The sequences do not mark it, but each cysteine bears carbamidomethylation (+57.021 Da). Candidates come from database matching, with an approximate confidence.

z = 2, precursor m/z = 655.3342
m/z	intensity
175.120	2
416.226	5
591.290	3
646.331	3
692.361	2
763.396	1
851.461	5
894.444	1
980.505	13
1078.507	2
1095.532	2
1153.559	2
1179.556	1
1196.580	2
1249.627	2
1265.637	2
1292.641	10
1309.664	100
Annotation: {"y1 +R": 175.120, "y4 +PSG": 416.226, "y8": 851.461, "y9 +E": 980.505, "y10 +D": 1095.532, "y11 +T": 1196.580, "b8": 894.444, "y6-NH3": 692.361, "y7-NH3": 763.396, "y11-NH3": 1179.556, "precursor-H2O++": 646.331, "precursor": 1309.664}
Candidates:
1. LTDEAAHRPSGR, 99%
Mods: none | Formula: C53H88N20O19 | Calculated mass: 1308.6535 Da | Explained intensity: 87% | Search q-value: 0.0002 | Species: Streptomyces rimosus | Residues whose order the peaks leave open: A5-R8, P9-G11

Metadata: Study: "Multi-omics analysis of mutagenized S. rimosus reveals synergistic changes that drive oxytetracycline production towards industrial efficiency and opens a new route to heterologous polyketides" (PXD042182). Biological source: Streptomyces rimosus subsp. rimosus. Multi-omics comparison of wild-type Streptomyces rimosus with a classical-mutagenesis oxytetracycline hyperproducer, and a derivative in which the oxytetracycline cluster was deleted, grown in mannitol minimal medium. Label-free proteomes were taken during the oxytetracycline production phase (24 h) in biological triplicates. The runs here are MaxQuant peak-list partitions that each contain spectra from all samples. Conditions of this sample: material: cells. Proteolytic enzyme: trypsin. Measured on Q Exactive HF. The software merged each recognised isotope cluster into one peak at charge 1.